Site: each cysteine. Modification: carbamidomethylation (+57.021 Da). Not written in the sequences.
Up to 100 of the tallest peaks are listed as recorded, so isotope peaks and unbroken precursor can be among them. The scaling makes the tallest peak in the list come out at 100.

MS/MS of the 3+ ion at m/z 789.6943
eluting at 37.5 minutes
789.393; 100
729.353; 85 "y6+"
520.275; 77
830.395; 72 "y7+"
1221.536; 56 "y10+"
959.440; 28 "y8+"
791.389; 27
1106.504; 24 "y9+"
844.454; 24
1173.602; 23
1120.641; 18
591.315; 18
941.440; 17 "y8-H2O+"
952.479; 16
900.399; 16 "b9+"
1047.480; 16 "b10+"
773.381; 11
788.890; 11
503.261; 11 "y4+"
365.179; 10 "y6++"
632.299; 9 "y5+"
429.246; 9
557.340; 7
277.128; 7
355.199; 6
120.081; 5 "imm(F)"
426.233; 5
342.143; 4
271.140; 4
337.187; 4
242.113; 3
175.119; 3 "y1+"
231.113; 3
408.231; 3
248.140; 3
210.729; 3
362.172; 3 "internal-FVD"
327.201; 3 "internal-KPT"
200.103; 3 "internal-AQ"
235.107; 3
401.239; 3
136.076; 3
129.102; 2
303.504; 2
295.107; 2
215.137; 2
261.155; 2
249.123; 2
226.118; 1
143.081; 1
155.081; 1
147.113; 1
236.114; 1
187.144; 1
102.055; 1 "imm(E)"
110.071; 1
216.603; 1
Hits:
* SDNKPTGEAFVDFETPEEAQR	firm, 99%
PTMs: none
Molecular formula: C101H151N27O39
Calculated mass: 2366.0662 Da
Precursor error: -2.2 ppm
Explained intensity: 47%
Bond coverage: 10 of 20
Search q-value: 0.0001
Protein: RRM domain-containing protein (CHLRE_12g494550v5, A0A2K3D1S7)
Protein positions: 177-197
Organism: Chlamydomonas reinhardtii
Observed mass: 2366.061 Da
Stretches of unproven order: S1-A9, E18-Q20

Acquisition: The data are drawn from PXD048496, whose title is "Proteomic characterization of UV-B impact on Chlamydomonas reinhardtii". Species of origin: Chlamydomonas reinhardtii. Experimental condition: material: cells, membrane-enriched pellet; treatment: UV-B; time: 16 h; medium: High Salt Medium. Proteins were cut into peptides with trypsin. For these measurements the instrument was Q Exactive HF.